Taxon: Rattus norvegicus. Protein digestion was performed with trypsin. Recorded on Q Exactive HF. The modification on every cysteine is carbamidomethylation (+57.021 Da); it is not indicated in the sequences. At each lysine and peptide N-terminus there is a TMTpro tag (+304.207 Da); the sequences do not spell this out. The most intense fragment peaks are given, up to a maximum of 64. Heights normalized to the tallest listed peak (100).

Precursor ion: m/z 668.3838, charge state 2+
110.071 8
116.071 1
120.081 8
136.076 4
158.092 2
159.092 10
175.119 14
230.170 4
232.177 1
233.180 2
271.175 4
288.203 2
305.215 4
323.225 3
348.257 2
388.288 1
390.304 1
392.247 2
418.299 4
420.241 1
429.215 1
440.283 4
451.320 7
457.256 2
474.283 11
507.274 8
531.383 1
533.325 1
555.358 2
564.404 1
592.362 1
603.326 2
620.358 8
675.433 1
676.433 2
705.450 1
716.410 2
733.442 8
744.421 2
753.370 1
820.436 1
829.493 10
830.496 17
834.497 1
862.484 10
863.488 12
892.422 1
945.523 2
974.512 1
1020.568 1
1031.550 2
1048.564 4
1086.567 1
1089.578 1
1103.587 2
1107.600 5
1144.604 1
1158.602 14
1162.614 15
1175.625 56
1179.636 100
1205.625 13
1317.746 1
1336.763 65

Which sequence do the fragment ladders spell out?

For the precursor at m/z 668.3838 in charge state 2+, the neutral mass is 1334.753 Da.

y series, C-terminal residue first, counted from water plus a proton (19.018):
y1 175.119: +156.101 = R
y2 288.203: +113.084 = L/I
y3 474.283: +186.080 = W
y4 603.326: +129.043 = E
y5 716.410: +113.084 = L/I
y6 829.493: +113.083 = L/I
Between the last y ion and the whole peptide (MH+): 506.27 = possibly A + M, or D + S, after taking off the terminal +304.21 (order not shown)

In the b series, reading runs from the N-terminus and begins at a proton (1.007):
b1 392.247: +391.240 = S with the terminal +304.21
b2 507.274: +115.027 = D
b3 620.358: +113.084 = L/I
b4 733.442: +113.084 = L/I
b5 862.484: +129.042 = E
b6 1048.564: +186.080 = W
MH+ - H2O - last b ion: 269.19 = possibly L/I + R (order not shown)

Matched to SDLLEWIR, 1334.752 Da calc. The mass differences alone cannot distinguish L from I.

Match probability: 99%
Fragment matches: 175.119 (y1 +R), 288.203 (y2 +I), 474.283 (y3 +W), 603.326 (y4 +E), 716.410 (y5 +L), 829.493 (y6 +L), 392.247 (b1 +S), 507.274 (b2 +D), 620.358 (b3 +L), 733.442 (b4 +L), 862.484 (b5 +E), 1048.564 (b6 +W), 158.092 (y1-NH3), 271.175 (y2-NH3), 457.256 (y3-NH3), 592.362 (a3), 705.450 (a4), 1020.568 (a6), 429.215 (internal LEW), 159.092 (immonium W), 305.215 (tag ion)